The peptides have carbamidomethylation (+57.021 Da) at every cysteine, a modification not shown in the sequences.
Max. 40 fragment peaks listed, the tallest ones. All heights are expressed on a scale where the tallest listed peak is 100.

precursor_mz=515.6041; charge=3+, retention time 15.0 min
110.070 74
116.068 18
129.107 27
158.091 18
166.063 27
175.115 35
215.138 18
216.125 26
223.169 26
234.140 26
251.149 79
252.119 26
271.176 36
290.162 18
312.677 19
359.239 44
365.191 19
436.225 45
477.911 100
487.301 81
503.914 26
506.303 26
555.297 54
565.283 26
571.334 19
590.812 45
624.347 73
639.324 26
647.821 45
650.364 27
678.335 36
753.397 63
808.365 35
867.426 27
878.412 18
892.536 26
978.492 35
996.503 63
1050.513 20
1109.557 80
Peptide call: LHNALENEHQLAR, firm
Modified residues: none | Calculated mass: 1543.7855 Da | Precursor mass error: +3.2 ppm | Order not shown by the fragments: L1-H2, L11-R13
Identified fragments: {"487.301": "y4", "1109.557": "y9", "251.149": "b2", "110.070": "imm H", "624.347": "y5", "996.503": "y8", "753.397": "y6", "555.297": "y9++", "436.225": "b4", "590.812": "y10++", "647.821": "y11++", "359.239": "y3", "978.492": "y8-H2O", "867.426": "y7", "639.324": "y11-NH3++", "312.677": "y5++", "365.191": "b3", "158.091": "y1-NH3"}

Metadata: The sample was obtained from Cyprinus carpio. The study examines how common carp skin mucus proteins change after exposure to the ciliate parasite Ichthyophthirius multifiliis. Fish were exposed by cohabitation with naturally infected gourami, and their skin mucus was sampled at 1 and 9 days post-exposure, alongside non-exposed controls (3 fish per group). Sample details: material: skin mucus; treatment: Ichthyophthirius multifiliis exposure by cohabitation; time: 9 days post-exposure; group: exposed 9 days. The digest was prepared with trypsin. For these measurements the instrument was TripleTOF 5600.